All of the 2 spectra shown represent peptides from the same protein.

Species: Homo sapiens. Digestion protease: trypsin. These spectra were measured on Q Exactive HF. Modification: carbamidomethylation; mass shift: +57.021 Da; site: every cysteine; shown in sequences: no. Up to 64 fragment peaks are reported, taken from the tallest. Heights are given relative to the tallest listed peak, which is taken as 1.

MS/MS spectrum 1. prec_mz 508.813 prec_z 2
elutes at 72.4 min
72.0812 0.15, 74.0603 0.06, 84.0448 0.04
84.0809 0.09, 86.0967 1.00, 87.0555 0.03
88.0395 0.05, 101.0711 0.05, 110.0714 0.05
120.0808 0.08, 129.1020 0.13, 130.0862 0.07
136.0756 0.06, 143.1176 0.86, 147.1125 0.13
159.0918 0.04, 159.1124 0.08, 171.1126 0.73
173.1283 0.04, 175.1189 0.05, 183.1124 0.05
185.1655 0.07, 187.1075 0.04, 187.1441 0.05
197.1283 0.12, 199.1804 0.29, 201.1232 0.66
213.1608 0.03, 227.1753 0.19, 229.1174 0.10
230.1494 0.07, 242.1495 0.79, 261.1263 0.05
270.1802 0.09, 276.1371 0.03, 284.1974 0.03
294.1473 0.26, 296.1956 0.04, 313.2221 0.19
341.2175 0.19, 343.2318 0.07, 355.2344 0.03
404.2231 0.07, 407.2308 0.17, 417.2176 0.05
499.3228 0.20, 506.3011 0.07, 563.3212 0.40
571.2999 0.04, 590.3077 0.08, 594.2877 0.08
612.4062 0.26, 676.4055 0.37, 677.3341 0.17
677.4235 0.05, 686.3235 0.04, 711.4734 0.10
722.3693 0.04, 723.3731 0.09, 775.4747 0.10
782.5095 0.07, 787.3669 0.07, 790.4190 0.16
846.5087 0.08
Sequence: GLAVIGVLM[+15.9949]K, probability 99%
Peak assignments:
72.0812 0.15 imm(V), 74.0603 0.06 none, 84.0448 0.04 none
84.0809 0.09 imm(K-NH3), 86.0967 1.00 imm(L/I), 87.0555 0.03 none
88.0395 0.05 none, 101.0711 0.05 none, 110.0714 0.05 none
120.0808 0.08 none, 129.1020 0.13 y1-H2O, 130.0862 0.07 y1-NH3
136.0756 0.06 none, 143.1176 0.86 a2, 147.1125 0.13 y1
159.0918 0.04 none, 159.1124 0.08 none, 171.1126 0.73 b2
173.1283 0.04 none, 175.1189 0.05 none, 183.1124 0.05 none
185.1655 0.07 int. VI-CO, 187.1075 0.04 none, 187.1441 0.05 none
197.1283 0.12 none, 199.1804 0.29 none, 201.1232 0.66 none
213.1608 0.03 int. VI, 227.1753 0.19 none, 229.1174 0.10 none
230.1494 0.07 y2-CH4SO, 242.1495 0.79 b3, 261.1263 0.05 int. LM[+15.9949]
270.1802 0.09 int. VIG, 276.1371 0.03 y2-H2O, 284.1974 0.03 int. LAV
294.1473 0.26 y2, 296.1956 0.04 none, 313.2221 0.19 a4
341.2175 0.19 b4, 343.2318 0.07 y3-CH4SO, 355.2344 0.03 none
404.2231 0.07 none, 407.2308 0.17 y3, 417.2176 0.05 int. GVLM[+15.9949]
499.3228 0.20 y5-CH4SO, 506.3011 0.07 y4, 563.3212 0.40 y5
571.2999 0.04 none, 590.3077 0.08 none, 594.2877 0.08 none
612.4062 0.26 y6-CH4SO, 676.4055 0.37 y6, 677.3341 0.17 none
677.4235 0.05 none, 686.3235 0.04 none, 711.4734 0.10 y7-CH4SO
722.3693 0.04 none, 723.3731 0.09 none, 775.4747 0.10 y7
782.5095 0.07 y8-CH4SO, 787.3669 0.07 none, 790.4190 0.16 none
846.5087 0.08 y8

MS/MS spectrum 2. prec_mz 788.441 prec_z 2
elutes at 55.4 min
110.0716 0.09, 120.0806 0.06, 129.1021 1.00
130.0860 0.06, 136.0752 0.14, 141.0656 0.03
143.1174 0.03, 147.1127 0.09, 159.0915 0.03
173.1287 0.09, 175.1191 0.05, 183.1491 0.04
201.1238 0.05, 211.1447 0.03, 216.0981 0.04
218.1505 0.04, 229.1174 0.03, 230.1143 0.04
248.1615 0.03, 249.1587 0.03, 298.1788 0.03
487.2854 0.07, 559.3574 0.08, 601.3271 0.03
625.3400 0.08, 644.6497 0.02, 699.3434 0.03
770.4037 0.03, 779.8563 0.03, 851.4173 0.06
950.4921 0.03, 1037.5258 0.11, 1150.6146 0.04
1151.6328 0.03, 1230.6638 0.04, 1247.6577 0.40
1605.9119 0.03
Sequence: SLKPISVSYNPATAK, probability 99%
Peak assignments:
110.0716 0.09 none, 120.0806 0.06 none, 129.1021 1.00 y1-H2O
130.0860 0.06 y1-NH3, 136.0752 0.14 imm(Y), 141.0656 0.03 none
143.1174 0.03 none, 147.1127 0.09 y1, 159.0915 0.03 none
173.1287 0.09 a2, 175.1191 0.05 none, 183.1491 0.04 none
201.1238 0.05 b2, 211.1447 0.03 none, 216.0981 0.04 none
218.1505 0.04 y2, 229.1174 0.03 none, 230.1143 0.04 none
248.1615 0.03 none, 249.1587 0.03 none, 298.1788 0.03 none
487.2854 0.07 y5, 559.3574 0.08 none, 601.3271 0.03 y6
625.3400 0.08 none, 644.6497 0.02 none, 699.3434 0.03 none
770.4037 0.03 none, 779.8563 0.03 none, 851.4173 0.06 y8
950.4921 0.03 y9, 1037.5258 0.11 y10, 1150.6146 0.04 y11
1151.6328 0.03 none, 1230.6638 0.04 none, 1247.6577 0.40 y12
1605.9119 0.03 none

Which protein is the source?
Carbonic anhydrase 1 (CA1, P00915).

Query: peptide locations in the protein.
SLKPISVSYNPATAK (44-58), GLAVIGVLMK (141-150).

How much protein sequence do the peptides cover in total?
Sequence coverage is 10% (25 of 261 residues).